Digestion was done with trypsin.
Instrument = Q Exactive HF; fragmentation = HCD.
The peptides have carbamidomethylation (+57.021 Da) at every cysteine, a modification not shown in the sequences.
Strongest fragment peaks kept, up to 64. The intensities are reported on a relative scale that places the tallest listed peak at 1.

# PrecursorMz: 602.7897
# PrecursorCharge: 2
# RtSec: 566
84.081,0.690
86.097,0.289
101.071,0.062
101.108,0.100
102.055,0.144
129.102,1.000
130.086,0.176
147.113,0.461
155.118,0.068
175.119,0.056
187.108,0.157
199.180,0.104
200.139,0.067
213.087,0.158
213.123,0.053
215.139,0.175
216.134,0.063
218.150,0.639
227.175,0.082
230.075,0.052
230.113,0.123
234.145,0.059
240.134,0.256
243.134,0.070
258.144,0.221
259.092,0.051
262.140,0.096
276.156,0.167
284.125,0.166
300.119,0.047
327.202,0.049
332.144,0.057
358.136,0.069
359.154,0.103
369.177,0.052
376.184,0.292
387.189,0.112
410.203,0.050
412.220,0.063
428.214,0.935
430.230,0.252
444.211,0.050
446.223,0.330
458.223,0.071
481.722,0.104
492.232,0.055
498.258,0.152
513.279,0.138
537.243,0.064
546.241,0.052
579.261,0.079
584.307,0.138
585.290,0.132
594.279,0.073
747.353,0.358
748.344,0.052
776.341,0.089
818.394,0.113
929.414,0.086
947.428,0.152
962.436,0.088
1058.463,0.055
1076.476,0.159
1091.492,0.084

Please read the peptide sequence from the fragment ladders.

At charge 2+, a precursor m/z of 602.7897 gives a neutral mass of 1203.565 Da.

Beginning at water plus a proton (19.018), read the y ions from the C-terminus:
y1 147.113: +128.095 = K
y2 276.156: +129.043 = E
y4 492.232: +216.076 = a gap, perhaps D + T, or E + S
y5 579.261: +87.029 = S
y7 747.353: +168.092 = a gap, perhaps A + P
y8 818.394: +71.041 = A
y9 947.428: +129.034 = E
y10 1076.476: +129.048 = E
Between the last y ion and the whole peptide (MH+): 128.10 = K

b ladder as read from the N-terminus, with a proton (1.007) as the base:
b2 258.144: +257.137 = a gap, perhaps E + K, or R + T
b3 387.189: +129.045 = E
b4 458.223: +71.034 = A
b? 929.414: +471.191 = residues left unassigned
b? 1058.463: +129.049 = E
Delta mass, final b ion to full peptide (MH+ minus water): 128.10 = K

Reading, N- to C-terminus: KEEA[gap 168.092]S[gap 216.076]EK (unresolved stretches are given as masses).

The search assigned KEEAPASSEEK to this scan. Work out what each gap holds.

The gap of 168.092 is PA, calculated 168.090.
The gap of 216.076 is SE, calculated 216.075.
Peptide mass: 1203.562 Da (calculated).

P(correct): 99%
Identified fragments:
| m/z | ion |
|---|---|
| 129.102 | y1-H2O |
| 84.081 | imm. K-NH3 |
| 147.113 | y1 |
| 747.353 | y7 |
| 240.134 | b2-H2O |
| 430.230 | a4 |
| 258.144 | b2 |
| 130.086 | y1-NH3 |
| 276.156 | y2 |
| 1076.476 | y10 |
| 947.428 | y9 |
| 102.055 | imm. E |
| 818.394 | y8 |
| 387.189 | b3 |
| 101.108 | a1 |
| 929.414 | b9 |
| 579.261 | y5 |
| 594.279 | parent-NH3++ |
| 458.223 | b4 |
| 492.232 | y4 |
| 1058.463 | b10 |
| 369.177 | b3-H2O |